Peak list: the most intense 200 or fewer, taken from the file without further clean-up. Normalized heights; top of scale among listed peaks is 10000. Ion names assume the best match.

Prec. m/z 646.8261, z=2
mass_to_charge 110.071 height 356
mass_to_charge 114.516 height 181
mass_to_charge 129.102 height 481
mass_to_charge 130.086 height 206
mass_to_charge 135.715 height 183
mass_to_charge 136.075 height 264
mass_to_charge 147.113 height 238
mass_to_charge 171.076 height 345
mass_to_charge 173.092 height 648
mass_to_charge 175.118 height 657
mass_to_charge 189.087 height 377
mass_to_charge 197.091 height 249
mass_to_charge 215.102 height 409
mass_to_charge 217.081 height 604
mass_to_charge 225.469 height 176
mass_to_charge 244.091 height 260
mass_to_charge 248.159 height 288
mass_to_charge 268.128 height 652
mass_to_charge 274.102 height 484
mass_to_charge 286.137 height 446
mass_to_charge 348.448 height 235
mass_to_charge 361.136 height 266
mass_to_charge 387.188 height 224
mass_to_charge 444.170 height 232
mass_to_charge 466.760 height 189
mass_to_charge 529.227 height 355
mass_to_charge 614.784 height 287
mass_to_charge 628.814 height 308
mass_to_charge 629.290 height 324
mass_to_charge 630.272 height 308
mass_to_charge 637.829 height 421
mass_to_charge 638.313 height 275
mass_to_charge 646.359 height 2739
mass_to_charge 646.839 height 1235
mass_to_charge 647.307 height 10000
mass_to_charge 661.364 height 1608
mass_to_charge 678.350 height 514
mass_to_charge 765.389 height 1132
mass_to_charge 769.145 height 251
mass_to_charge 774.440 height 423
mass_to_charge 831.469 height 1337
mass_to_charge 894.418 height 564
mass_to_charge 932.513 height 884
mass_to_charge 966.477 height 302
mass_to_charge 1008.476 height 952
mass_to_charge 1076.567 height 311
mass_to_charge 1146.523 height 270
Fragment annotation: 147.113: y1 +K, 248.159: y2 +T, 661.364: y5 +GNK[+114.0429], 774.440: y6 +I, 831.469: y7 +G, 932.513: y8 +T, 466.760: y8 2+, 1076.567: y10 +GS, 217.081: b2 +TD, 274.102: b3 +G, 361.136: b4 +S, 1146.523: b11, 129.102: y1-H2O, 130.086: y1-NH3, 444.170: b5-H2O, 189.087: a2, 637.829: precursor-H2O 2+, 638.313: precursor-NH3 2+
Proposed peptide: TDGSTGIGNK[+114.0429]TK
Reliability: very high, 99%
Formula: C51H89N17O22
Backbone bonds with an ion: 8 of 11
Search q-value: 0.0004
Protein: Small ribosomal subunit protein RACK1y (RACK1B, Q9C4Z6)
Location: 282-293
Observed mass: 1291.638 Da
Order not shown by the fragments: T1-D2, G8-K10

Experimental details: organism=Arabidopsis thaliana. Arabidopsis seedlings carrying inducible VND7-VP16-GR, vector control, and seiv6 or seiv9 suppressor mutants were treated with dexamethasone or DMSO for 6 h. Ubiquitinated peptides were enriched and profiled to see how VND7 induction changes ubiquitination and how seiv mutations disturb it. Recorded for this sample: material: seedling; treatment: dexamethasone (DEX); dose: 10 uM; time: 6 h; medium: Murashige and Skoog medium; extract: ubiquitin remnant (K-ε-GG) peptide immunoprecipitation. The protein sample was treated with trypsin for digestion. Instrument: Q Exactive Plus; fragmentation: HCD.